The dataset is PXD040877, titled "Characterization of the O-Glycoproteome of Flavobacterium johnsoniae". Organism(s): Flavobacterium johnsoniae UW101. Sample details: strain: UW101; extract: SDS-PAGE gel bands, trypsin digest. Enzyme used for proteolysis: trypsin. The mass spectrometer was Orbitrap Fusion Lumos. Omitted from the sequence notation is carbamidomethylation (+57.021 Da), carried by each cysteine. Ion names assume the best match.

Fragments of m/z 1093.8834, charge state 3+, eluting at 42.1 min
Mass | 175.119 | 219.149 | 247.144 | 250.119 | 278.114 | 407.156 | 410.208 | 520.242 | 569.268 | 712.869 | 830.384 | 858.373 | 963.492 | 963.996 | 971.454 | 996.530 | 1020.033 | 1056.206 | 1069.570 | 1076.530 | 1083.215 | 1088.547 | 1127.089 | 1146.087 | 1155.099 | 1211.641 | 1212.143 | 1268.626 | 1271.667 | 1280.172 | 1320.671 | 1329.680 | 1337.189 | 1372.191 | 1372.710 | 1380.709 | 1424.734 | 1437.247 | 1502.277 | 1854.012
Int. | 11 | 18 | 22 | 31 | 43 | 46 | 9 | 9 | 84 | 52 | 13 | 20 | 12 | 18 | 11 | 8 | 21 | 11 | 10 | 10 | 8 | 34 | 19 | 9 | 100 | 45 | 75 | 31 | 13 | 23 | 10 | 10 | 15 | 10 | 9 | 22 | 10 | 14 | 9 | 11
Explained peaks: 175.119 y(1) +R, 569.268 y(5), 1268.626 y(11), 1424.734 y(12) +R, 712.869 y(12)^2, 963.492 y(17)^2, 1020.033 y(18)^2 +L, 1069.570 y(19)^2 +V, 1155.099 y(21)^2 +GN, 1211.641 y(22)^2 +L, 1280.172 y(23)^2 +H, 1337.189 y(24)^2 +N, 1380.709 y(25)^2 +S, 1437.247 y(26)^2 +L, 278.114 b(2) +NY, 407.156 b(3) +E, 520.242 b(4) +L, 858.373 b(7) +SNH, 971.454 b(8) +L, 1146.087 y(21)-H2O^2, 1271.667 y(23)-NH3^2, 1372.191 y(25)-NH3^2, 250.119 a(2), 830.384 a(7), 219.149 int FV-CO, 247.144 int FV, 963.996 y(17)^2 M+1, 1212.143 y(22)^2 M+1
Top candidate: NYELSNHLGNVLSVVTDRPLFVQN[+0.9840]GSSYR (very strong)
Modifications: deamidation on N24
Calculated mass: 3278.6320 Da
Precursor error: -1.1 ppm
Intensity explained: 84%
Cleavages seen: 14 of 28